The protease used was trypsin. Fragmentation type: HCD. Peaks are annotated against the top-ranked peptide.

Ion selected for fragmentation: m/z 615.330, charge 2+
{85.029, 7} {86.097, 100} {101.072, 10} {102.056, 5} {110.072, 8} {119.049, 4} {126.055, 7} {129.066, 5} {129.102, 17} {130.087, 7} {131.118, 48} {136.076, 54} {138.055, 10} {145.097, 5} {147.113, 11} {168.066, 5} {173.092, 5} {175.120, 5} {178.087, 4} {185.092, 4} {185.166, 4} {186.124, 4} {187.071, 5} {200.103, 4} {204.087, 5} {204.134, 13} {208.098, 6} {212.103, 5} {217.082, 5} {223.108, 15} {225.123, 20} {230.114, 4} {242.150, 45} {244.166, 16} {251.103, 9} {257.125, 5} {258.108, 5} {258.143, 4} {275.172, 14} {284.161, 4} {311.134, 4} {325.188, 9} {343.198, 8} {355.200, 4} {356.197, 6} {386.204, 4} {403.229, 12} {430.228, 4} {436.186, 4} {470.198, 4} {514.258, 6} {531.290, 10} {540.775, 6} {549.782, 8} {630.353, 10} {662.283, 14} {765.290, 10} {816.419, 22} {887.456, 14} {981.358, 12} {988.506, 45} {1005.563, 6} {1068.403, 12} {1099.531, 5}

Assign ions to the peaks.
* 147.113 = y1
* 204.134 = y2
* 275.172 = y3
* 403.229 = y4
* 531.290 = y5
* 630.353 = y6
* 816.419 = y8
* 887.456 = y9
* 988.506 = y10
* 242.150 = b2
* 343.198 = b3
* 129.102 = y1-H2O
* 130.087 = y1-NH3
* 186.124 = y2-H2O
* 258.143 = y3-NH3
* 386.204 = y4-NH3
* 514.258 = y5-NH3
* 1099.531 = y11-NH3
* 549.782 = y11-H2O^2+
* 225.123 = b2-NH3
* 325.188 = b3-H2O
* 129.066 = internal-AG
* 145.097 = internal-TA-CO
* 173.092 = internal-TA
* 187.071 = internal-GE
* 200.103 = internal-QA
* 212.103 = internal-QT-H2O
* 230.114 = internal-QT
* 257.125 = internal-QQ
* 258.108 = internal-AGE
* 86.097 = imm. L/I
* 101.072 = imm. Q
* 102.056 = imm. E

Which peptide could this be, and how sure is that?
  LQTAGEVQQAGK: 99%

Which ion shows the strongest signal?
m/z 86.097 is imm. L/I: the immonium ion of leucine or isoleucine.

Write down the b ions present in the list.
b2 and b3.

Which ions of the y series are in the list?
y1, y2, y3, y4, y5, y6, y8, y9 and y10.

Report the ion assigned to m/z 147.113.
Ion y1 is the peak at m/z 147.113: the last residue (K), charge 1+.